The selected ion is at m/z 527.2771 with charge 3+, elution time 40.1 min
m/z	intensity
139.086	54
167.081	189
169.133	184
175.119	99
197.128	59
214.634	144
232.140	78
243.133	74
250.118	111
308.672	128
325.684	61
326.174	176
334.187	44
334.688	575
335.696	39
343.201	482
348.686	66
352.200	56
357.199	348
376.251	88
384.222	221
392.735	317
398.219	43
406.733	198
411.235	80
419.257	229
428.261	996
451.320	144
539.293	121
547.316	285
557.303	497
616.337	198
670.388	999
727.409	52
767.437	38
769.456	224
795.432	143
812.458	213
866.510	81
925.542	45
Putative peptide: [TMTpro]-NQS[Phospho]PVLEPVGR (almost certain)
PTMs: a TMTpro tag on the N-terminus and phosphorylation on S3; Precursor error: +0.2 ppm; Backbone bonds with an ion: 9 of 10; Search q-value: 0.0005; Protein: Ribosomal protein S6 kinase alpha-3 (RPS6KA3, P51812); Taxon: Homo sapiens; Observed mass: 1578.809 Da; Order not fixed by the main ion series: P8-V9
Peak annotations:
670.388 → y6
428.261 → y4
557.303 → y5
547.316 → b2
419.257 → b1
769.456 → y7
812.458 → b5-H3PO4
616.337 → b3-H3PO4
169.133 → int. PV-CO
214.634 → y4(2+)
539.293 → y5-H2O
175.119 → y1
866.510 → y8
411.235 → y4-NH3
232.140 → y2
243.133 → int. LE
197.128 → int. PV
925.542 → b6-H3PO4
335.696 → y6(2+)

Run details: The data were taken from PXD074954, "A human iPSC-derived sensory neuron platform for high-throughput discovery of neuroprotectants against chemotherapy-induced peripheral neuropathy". The specimen is from Homo sapiens. Proteolytic enzyme: trypsin. The instrument in this experiment was Orbitrap Ascend; ions were fragmented by HCD.